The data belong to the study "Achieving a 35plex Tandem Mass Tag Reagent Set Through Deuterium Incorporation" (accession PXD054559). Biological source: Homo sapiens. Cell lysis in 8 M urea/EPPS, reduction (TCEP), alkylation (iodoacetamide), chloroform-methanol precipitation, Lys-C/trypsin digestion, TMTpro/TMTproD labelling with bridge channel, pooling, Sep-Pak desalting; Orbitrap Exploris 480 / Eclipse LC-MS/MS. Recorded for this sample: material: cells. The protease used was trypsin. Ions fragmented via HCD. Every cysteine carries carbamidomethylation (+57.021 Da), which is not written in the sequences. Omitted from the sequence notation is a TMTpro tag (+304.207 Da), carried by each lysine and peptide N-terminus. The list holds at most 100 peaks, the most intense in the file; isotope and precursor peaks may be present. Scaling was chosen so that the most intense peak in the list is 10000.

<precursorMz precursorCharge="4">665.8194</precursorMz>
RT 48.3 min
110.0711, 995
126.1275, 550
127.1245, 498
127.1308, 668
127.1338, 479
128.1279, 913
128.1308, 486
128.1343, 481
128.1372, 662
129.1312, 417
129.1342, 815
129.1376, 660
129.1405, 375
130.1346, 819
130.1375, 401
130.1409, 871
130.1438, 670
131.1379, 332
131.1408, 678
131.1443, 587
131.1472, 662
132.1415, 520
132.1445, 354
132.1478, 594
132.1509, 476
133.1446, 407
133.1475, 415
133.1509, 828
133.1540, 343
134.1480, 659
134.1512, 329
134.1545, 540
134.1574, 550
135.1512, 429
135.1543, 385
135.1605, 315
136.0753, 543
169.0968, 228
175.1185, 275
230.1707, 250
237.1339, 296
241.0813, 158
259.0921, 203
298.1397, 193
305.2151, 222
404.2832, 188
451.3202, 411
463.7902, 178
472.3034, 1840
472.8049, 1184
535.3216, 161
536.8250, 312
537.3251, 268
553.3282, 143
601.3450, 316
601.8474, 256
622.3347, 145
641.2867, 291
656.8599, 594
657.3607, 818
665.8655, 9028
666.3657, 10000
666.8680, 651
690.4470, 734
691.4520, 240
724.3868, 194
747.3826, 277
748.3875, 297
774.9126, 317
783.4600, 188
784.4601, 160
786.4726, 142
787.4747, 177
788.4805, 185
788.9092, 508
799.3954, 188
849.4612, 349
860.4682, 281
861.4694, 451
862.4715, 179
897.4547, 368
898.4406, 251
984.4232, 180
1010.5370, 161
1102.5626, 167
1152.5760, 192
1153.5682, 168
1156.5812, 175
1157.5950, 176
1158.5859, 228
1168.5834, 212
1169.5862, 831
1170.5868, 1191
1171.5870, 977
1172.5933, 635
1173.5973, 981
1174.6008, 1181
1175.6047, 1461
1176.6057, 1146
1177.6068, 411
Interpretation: FTMDCVAPTIHVYEHHENR (90%)
Modifications: only the fixed ones | Theoretical neutral mass: 2659.2596 Da | Precursor mass error: -4.2 ppm | Protein's organism: Homo sapiens | Precursor neutral mass: 2659.248 Da
Assigned peaks: {"110.0711": "Imm-H", "126.1275": "reporter", "127.1245": "reporter", "127.1308": "reporter", "127.1338": "reporter", "128.1279": "reporter", "128.1308": "reporter", "128.1343": "reporter", "128.1372": "reporter", "129.1312": "reporter", "129.1342": "reporter", "129.1376": "reporter", "129.1405": "reporter", "130.1346": "reporter", "130.1375": "reporter", "130.1409": "reporter", "130.1438": "reporter", "131.1379": "reporter", "131.1408": "reporter", "131.1443": "reporter", "131.1472": "reporter", "132.1415": "reporter", "132.1445": "reporter", "132.1478": "reporter", "132.1509": "reporter", "133.1446": "reporter", "133.1475": "reporter", "133.1509": "reporter", "133.1540": "reporter", "134.1480": "reporter", "134.1512": "reporter", "134.1545": "reporter", "134.1574": "reporter", "135.1512": "reporter", "135.1543": "reporter", "135.1605": "reporter", "136.0753": "Imm-Y", "175.1185": "y1", "305.2151": "tag ion", "535.3216": "b2-H2O", "553.3282": "b2", "799.3954": "b4", "984.4232": "y7"}